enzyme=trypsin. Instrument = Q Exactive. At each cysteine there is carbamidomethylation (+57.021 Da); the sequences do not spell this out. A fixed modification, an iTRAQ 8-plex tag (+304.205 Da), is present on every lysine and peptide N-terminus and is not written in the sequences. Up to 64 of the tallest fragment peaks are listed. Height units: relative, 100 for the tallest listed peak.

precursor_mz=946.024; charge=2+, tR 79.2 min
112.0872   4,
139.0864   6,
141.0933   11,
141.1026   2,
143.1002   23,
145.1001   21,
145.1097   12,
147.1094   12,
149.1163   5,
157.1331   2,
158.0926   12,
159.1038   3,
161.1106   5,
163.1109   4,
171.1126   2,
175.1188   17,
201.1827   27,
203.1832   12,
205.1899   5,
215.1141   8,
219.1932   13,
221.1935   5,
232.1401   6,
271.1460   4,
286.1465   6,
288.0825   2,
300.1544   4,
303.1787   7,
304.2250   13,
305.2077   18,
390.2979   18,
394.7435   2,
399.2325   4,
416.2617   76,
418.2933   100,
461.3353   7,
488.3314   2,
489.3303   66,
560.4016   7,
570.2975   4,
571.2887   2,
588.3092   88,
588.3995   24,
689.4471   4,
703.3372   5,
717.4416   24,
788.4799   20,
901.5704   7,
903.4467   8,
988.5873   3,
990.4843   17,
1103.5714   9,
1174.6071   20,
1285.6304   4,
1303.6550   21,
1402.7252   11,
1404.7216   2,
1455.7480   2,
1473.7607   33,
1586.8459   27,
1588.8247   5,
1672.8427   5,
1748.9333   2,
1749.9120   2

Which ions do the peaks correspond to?
175.1188 -> y1 +R, 232.1401 -> y2 +G, 303.1787 -> y3 +A, 416.2617 -> y4 +L, 588.3092 -> y6 +GD, 703.3372 -> y7 +D, 903.4467 -> y9 +SL, 990.4843 -> y10 +S, 1103.5714 -> y11 +L, 1174.6071 -> y12 +A, 1303.6550 -> y13 +E, 1402.7252 -> y14 +V, 1473.7607 -> y15 +A, 418.2933 -> b1 +L, 489.3303 -> b2 +A, 588.3995 -> b3 +V, 717.4416 -> b4 +E, 788.4799 -> b5 +A, 901.5704 -> b6 +L, 988.5873 -> b7 +S, 158.0926 -> y1-NH3, 215.1141 -> y2-NH3, 286.1465 -> y3-NH3, 399.2325 -> y4-NH3, 570.2975 -> y6-H2O, 571.2887 -> y6-NH3, 1285.6304 -> y13-H2O, 1455.7480 -> y15-H2O, 390.2979 -> a1, 461.3353 -> a2, 560.4016 -> a3, 689.4471 -> a4, 171.1126 -> internal AV, 288.0825 -> internal DGD, 300.1544 -> internal AVE, 112.0872 -> R-NH3 immonium

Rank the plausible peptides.
LAVEALSSLDGDLAGR
Confidence: 0.99
Other possibilities: none found